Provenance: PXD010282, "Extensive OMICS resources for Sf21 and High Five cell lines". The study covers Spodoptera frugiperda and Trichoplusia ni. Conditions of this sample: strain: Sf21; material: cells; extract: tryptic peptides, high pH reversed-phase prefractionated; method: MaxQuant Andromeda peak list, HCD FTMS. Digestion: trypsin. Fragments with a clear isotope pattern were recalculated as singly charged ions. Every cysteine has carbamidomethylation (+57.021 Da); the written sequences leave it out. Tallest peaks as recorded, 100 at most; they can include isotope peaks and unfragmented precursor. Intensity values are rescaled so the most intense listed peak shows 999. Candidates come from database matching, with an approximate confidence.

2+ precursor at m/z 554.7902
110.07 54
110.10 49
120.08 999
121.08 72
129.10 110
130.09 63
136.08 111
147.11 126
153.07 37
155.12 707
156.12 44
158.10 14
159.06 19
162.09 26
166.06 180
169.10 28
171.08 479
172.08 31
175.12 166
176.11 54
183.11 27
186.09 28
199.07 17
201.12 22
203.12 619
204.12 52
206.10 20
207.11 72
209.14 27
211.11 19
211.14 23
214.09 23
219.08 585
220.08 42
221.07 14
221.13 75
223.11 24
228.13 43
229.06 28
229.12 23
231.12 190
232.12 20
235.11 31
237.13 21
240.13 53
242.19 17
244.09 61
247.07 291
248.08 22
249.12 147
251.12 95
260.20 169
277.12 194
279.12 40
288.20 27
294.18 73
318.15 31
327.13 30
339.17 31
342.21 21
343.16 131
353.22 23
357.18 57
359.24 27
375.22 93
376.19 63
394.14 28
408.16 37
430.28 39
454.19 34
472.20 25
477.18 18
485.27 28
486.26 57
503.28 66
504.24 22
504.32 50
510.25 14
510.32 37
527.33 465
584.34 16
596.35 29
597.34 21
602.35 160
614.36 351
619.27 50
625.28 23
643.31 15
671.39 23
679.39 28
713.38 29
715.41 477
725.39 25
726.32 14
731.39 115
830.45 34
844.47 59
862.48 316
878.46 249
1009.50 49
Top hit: VMFEVQDLK
Conf.: confident, 99%
PTMs: none
Chemical formula: C50H81N11O15S
Theoretical neutral mass: 1107.5634 Da
Intensity explained: 36%
Bond coverage: 8 of 8
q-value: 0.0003
Measured neutral mass: 1107.566 Da
Residues whose order the peaks leave open: none
Assigned peaks: immonium F 120.08, a2 203.12, y7 878.46, b2 231.12, y2 260.20, y5 602.35, internal VQD 343.16, y1 147.11, y6 731.39, y1-H2O 129.10, y3 375.22, immonium F isotope 121.08, y4 503.28, internal FEV 376.19, y1-NH3 130.09, internal EVQ 357.18, y4-NH3 486.26, a2 isotope 204.12, y8 1009.50, internal MFE 408.16, internal EVQ-H2O 339.17, y6-H2O 713.38, y4-H2O 485.27, internal EVQD 472.20, b2 isotope 232.12, y2-H2O 242.19, y5-H2O 584.34